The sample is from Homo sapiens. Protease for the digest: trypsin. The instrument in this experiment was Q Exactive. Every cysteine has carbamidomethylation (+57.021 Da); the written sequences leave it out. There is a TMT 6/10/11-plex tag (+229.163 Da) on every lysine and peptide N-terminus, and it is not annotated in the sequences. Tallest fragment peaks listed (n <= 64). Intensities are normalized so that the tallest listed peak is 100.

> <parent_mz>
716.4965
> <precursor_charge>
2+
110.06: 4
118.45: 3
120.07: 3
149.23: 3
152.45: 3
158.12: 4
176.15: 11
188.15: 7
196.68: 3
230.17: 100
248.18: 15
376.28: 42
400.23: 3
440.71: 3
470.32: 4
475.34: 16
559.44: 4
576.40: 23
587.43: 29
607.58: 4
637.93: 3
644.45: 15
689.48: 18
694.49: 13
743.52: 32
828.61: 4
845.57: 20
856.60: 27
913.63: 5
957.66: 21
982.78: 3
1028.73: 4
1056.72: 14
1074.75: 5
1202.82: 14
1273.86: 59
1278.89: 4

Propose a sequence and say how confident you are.
KGVITVK (high)

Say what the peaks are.
whole tag 230.17, y1 376.28, b5-H2O++ 470.32, y2 475.34, a1 559.44, y3 576.40, b1 587.43, b2 644.45, y4 689.48, b3 743.52, a4 828.61, y6 845.57, b4 856.60, b5 957.66, a6 1028.73, b6 1056.72

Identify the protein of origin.
60 kDa heat shock protein, mitochondrial (HSPD1, P10809), residues 196 to 202.

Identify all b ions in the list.
b1, b2, b3, b4, b5 and b6.

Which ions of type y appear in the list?
y1, y2, y3, y4 and y6.